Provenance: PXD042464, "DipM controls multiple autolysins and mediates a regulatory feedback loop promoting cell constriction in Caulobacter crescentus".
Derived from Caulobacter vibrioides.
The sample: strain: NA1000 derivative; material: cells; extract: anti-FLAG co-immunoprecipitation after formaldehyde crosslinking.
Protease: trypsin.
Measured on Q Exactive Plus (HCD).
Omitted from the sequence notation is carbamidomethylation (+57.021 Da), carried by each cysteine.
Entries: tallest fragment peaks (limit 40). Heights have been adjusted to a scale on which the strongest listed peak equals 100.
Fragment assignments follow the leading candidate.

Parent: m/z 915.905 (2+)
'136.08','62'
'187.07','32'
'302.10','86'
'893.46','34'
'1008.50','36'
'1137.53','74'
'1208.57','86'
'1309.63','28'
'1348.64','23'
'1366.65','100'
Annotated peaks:
893.46 y7
1008.50 y8
1137.53 y9
1208.57 y10
1309.63 y11
1366.65 y12
187.07 b2
302.10 b3
1348.64 y12-H2O
136.08 Imm-Y
Leading candidate: GEDYGTAEDAIEEYLR (99%)
Elemental formula: C78H115N19O32; Share of listed intensity explained: 100%; Bond coverage: 8 of 15; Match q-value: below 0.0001; Protein: Glucokinase (glk, B8GXA8); Taxon: Caulobacter vibrioides; Measured neutral mass: 1829.795 Da; Residues whose order the peaks leave open: G1-E2, A10-R16